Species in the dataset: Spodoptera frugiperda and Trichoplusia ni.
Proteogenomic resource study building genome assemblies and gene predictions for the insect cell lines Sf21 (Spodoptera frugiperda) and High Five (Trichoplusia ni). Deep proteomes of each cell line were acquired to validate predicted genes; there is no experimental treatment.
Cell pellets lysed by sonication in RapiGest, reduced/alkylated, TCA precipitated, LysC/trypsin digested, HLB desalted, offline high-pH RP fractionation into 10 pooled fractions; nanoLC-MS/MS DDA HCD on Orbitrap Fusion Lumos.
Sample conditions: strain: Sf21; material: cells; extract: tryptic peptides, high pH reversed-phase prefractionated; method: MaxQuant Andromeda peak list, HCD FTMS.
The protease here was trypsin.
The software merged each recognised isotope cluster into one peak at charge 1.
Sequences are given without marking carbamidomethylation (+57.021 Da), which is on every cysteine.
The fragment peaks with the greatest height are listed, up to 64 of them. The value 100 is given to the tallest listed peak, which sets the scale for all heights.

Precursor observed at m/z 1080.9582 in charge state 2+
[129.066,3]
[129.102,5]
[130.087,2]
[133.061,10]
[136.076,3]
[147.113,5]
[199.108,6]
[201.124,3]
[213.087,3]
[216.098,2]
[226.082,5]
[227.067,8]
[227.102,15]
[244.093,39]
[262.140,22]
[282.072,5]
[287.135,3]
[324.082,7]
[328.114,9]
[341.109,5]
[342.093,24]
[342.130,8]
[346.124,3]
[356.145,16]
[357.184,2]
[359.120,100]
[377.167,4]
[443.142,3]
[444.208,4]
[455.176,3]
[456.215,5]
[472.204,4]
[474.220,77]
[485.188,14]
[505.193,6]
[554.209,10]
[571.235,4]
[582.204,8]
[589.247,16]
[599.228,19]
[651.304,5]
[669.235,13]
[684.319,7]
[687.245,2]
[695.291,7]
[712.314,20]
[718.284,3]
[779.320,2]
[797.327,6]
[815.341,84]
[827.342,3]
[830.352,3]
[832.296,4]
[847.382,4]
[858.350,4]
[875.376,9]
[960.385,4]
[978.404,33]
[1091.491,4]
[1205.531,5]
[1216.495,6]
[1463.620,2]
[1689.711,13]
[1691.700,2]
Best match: DQDLPEEENIYPEDPDDK
ID confidence: confident, 99%
Mods: none; Formula: C91H133N21O40; Mass error: -0.0 ppm; Bonds covered: 15 of 17; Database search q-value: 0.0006; Stretches of unproven order: D1-Q2, P5-E6
Fragment assignments:
y1-H2O+: 129.10
y1-NH3+: 130.09
imm Y: 136.08
y1+: 147.11
int. PE-CO: 199.11
int. DP: 213.09
a2+: 216.10
b2-H2O+: 226.08
b2-NH3+: 227.07
int. PE: 227.10
b2+: 244.09
y2+: 262.14
int. DPD: 328.11
b3-H2O+: 341.11
b3-NH3+: 342.09
int. PED: 342.13
int. PEE: 356.15
b3+: 359.12
y3+: 377.17
int. DPDD: 443.14
a4+: 444.21
b4-NH3+: 455.18
b4+: 472.20
y4+: 474.22
int. PEEE: 485.19
int. YPED: 505.19
int. PEDPD: 554.21
y5-H2O+: 571.24
y5+: 589.25
int. PEEEN: 599.23
int. PEDPDD: 669.24
int. PEEENI: 712.31
y6+: 718.28
y7-H2O+: 797.33
y7+: 815.34
b7+: 827.34
y8+: 978.40
y9+: 1091.49
y10+: 1205.53
y12+: 1463.62
y14+: 1689.71